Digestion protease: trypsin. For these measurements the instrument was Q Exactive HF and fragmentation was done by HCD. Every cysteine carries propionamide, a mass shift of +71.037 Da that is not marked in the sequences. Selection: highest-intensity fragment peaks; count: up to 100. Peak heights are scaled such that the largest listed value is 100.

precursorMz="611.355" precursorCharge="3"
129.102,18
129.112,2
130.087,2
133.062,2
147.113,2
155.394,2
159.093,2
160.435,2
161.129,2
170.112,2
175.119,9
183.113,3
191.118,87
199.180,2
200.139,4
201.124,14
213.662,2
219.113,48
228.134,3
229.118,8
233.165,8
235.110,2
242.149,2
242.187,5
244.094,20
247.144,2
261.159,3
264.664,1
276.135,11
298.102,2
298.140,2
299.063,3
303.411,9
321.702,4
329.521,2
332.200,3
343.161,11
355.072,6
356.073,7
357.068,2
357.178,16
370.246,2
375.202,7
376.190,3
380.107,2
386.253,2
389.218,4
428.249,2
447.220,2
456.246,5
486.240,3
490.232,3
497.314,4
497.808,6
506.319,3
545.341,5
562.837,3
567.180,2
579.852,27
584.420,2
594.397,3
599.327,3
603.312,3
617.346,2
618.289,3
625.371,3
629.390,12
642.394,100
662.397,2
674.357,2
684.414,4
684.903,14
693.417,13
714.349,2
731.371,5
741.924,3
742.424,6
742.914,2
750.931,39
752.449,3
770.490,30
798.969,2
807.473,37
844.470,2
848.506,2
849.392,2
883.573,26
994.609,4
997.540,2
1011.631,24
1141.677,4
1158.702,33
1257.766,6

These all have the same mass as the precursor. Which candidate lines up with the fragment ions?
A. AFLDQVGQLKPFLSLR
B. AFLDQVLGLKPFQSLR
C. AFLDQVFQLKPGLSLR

Option C.

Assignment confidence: confident
Annotated peaks: 129.112 imm. R, 175.119 y1, 183.113 int. LS-18, 191.118 a2, 200.139 int. QV-28, 201.124 int. LS, 219.113 b2, 228.134 int. QV, 229.118 int. LD, 233.165 int. FL-28, 242.149 int. QL, 242.187 int. LK, 244.094 int. DQ, 247.144 int. VF, 261.159 int. FL, 264.664 y5-17(2+), 276.135 int. FQ, 321.702 y6(2+), 332.200 b3, 343.161 int. DQV, 357.178 int. LDQ, 370.246 int. QLK, 375.202 int. QVF, 376.190 int. FLD, 389.218 int. FQL, 447.220 b4, 456.246 int. LDQV, 490.232 int. DQVF, 497.314 y9-18(2+), 497.808 y9-17(2+), 506.319 y9(2+), 545.341 y5, 579.852 y10(2+), 625.371 y6-17, 629.390 y11(2+), 642.394 y6, 674.357 b6, 684.414 y12-18(2+), 684.903 y12-17(2+), 693.417 y12(2+), 741.924 y13-18(2+), 742.424 y13-17(2+), 750.931 y13(2+), 770.490 y7, 807.473 y14(2+), 883.573 y8, 994.609 y9-17, 1011.631 y9, 1141.677 y10-17, 1158.702 y10, 1257.766 y11